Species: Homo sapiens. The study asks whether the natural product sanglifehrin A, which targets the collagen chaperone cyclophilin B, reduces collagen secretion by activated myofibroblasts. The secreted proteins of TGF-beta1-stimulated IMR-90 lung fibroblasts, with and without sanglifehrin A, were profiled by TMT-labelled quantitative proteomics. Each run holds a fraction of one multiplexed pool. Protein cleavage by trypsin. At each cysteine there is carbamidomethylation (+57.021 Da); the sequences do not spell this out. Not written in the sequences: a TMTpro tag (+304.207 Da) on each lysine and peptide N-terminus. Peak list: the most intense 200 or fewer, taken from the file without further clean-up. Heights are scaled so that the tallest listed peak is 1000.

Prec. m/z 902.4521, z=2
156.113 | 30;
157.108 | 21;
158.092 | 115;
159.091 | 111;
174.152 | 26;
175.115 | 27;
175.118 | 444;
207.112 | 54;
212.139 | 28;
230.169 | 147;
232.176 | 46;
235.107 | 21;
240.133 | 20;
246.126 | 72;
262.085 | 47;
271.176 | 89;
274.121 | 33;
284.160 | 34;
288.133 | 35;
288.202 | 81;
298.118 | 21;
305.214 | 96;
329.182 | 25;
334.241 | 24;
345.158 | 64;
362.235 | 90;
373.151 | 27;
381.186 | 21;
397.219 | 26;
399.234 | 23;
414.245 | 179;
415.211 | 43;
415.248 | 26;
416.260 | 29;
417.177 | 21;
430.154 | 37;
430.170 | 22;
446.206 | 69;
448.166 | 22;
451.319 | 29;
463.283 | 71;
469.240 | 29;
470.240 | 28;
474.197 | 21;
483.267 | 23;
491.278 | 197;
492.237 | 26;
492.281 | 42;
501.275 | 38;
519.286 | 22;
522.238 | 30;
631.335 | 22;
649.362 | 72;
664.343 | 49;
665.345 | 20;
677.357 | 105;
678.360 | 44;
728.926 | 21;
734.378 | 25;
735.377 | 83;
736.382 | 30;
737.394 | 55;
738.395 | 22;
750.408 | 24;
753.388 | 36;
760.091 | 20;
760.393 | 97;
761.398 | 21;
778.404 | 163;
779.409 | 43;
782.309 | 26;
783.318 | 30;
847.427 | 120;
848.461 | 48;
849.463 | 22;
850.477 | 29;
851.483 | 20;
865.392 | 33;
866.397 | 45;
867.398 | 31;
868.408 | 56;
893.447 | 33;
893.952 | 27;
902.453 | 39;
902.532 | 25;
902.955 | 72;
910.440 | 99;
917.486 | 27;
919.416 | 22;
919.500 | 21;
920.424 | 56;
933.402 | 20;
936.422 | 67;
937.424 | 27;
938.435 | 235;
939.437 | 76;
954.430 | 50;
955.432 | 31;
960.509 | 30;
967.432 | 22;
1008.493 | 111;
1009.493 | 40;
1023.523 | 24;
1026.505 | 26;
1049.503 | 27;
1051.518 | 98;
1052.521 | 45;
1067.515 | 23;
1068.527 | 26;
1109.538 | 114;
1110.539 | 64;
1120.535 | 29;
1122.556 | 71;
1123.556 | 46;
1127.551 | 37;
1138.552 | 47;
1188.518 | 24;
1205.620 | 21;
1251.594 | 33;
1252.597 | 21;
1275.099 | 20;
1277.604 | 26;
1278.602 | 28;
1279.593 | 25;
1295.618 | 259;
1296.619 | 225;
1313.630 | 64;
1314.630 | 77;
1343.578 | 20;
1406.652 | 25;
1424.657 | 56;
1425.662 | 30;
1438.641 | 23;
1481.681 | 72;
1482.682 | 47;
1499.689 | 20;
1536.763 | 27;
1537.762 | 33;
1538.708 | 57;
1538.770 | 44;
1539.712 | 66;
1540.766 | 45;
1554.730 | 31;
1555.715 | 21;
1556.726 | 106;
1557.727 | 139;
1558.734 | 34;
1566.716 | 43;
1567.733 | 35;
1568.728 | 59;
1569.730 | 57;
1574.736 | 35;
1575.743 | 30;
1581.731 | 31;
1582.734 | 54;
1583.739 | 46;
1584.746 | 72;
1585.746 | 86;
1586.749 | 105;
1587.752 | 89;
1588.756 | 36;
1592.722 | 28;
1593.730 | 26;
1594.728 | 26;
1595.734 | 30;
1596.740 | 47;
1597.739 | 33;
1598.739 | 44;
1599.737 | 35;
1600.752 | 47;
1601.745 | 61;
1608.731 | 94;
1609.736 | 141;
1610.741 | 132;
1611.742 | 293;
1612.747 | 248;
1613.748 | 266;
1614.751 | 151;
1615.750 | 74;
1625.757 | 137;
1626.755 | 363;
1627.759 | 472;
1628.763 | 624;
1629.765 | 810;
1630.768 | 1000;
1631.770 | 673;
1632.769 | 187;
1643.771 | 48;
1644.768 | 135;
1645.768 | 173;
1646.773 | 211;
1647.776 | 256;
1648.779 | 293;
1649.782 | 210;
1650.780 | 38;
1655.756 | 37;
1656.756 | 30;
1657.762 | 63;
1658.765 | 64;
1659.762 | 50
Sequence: not identified
Precursor neutral mass: 1802.890 Da